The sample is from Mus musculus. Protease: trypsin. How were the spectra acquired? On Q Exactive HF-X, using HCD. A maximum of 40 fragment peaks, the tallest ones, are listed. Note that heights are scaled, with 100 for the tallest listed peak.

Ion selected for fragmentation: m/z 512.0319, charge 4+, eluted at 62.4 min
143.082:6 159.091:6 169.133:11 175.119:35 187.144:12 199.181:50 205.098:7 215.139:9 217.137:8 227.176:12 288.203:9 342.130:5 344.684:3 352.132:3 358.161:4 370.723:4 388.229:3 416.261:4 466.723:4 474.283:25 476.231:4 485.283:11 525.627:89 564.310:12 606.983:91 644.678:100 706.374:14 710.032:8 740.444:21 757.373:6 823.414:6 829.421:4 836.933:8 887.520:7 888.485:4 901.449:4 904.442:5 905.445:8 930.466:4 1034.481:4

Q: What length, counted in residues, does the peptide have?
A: 16 residues.

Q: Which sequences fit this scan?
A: LLEDFRNNRFPNLQLR
Posterior probability: 99%

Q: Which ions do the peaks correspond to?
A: 175.119 (y1+), 199.181 (a2+), 227.176 (b2+), 288.203 (y2+), 358.161 (int. LED), 370.723 (y6++), 416.261 (y3+), 525.627 (y12+++), 606.983 (y14+++), 644.678 (y15+++), 740.444 (y6+), 836.933 (y13-NH3++)

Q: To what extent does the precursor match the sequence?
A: The deviation from the calculated m/z of 512.0314 is +0.9 ppm.

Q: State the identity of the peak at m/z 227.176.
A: You are looking at b2+ at m/z 227.176, which corresponds to the first 2 residues (LL), charge 1+.

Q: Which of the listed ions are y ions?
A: y1, y2, y3, y6, y12, y14 and y15.